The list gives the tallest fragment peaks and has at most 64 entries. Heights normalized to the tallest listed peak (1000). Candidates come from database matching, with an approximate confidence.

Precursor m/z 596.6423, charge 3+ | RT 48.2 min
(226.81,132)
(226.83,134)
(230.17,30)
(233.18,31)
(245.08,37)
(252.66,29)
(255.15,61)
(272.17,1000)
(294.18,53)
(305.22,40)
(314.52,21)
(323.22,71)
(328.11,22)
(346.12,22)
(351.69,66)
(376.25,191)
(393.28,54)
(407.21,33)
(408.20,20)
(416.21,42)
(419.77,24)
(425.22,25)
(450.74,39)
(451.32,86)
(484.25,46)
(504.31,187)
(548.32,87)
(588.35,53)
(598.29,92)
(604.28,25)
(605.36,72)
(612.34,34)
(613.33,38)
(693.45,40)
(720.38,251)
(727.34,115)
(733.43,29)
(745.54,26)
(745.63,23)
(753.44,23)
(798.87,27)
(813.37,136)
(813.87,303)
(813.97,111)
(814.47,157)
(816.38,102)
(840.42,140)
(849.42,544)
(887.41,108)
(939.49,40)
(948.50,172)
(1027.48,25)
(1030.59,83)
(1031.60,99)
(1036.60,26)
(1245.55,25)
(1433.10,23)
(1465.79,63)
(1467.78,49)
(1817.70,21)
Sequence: (+304.21)-AQTDEVLENPDPR [99%]
Explained intensity: 54% | Bonds covered: 10 of 12 | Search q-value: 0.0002
Identified fragments: 245.08 is internal DE, 255.15 is y2-NH3, 272.17 is y2, 305.22 is tag ion, 328.11 is internal TDE-H2O, 346.12 is internal TDE, 376.25 is b1, 484.25 is y4, 504.31 is b2, 598.29 is y5, 605.36 is b3, 720.38 is b4, 727.34 is y6, 840.42 is y7, 849.42 is b5, 939.49 is y8, 948.50 is b6

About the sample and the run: The peptides result from digestion with trypsin. For these measurements the instrument was Orbitrap Fusion Lumos.